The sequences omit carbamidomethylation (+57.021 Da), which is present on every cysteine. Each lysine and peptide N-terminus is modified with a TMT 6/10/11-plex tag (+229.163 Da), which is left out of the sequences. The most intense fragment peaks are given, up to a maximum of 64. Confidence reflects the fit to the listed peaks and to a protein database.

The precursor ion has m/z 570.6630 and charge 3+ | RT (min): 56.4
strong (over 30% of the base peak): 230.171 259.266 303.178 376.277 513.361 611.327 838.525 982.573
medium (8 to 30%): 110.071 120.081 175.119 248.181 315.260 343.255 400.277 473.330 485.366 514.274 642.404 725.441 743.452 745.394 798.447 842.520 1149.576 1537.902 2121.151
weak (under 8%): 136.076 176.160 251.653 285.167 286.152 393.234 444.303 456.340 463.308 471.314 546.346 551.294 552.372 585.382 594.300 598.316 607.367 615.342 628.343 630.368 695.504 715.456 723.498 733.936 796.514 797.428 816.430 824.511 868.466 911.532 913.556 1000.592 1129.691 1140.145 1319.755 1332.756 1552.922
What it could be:
1. ILEGTVASVPPQGGR (99%)
Mods: only the fixed ones; Chemical formula: C72[13C]4H129N20[15N]O23; Bond coverage: 11 of 14; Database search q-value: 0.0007; From protein: ATP-dependent Clp protease ATP-binding subunit ClpX (clpX, P50866); Residues: 211-225; Species: Bacillus subtilis; Measured neutral mass: 1708.967 Da
Annotated peaks: y1 175.119, intact tag 230.171, a1 315.260, b1 343.255, b2 456.340, y5 514.274, b3 585.382, y6-NH3 594.300, y6 611.327, b4 642.404, a5 715.456, b5-H2O 725.441, b5 743.452, y8 797.428, b6-H2O 824.511, b6 842.520, y9 868.466, b7 913.556, b8-H2O 982.573, b8 1000.592
Further peaks fit a co-eluting peptide: LGLPLDQR (2+, m/z 570.85): y2 303.178, b2 400.277, b3 513.361, y5 628.343, b5 723.498, y7 798.447, b6 838.525

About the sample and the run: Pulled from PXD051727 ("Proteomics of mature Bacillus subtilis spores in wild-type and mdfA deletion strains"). Organism: Bacillus subtilis PY79. Conditions of this sample: strain: PY79; material: mature spores; extract: high pH reversed-phase peptide fraction; fraction: 5. Proteolysis was carried out with trypsin. Instrument = Orbitrap Fusion.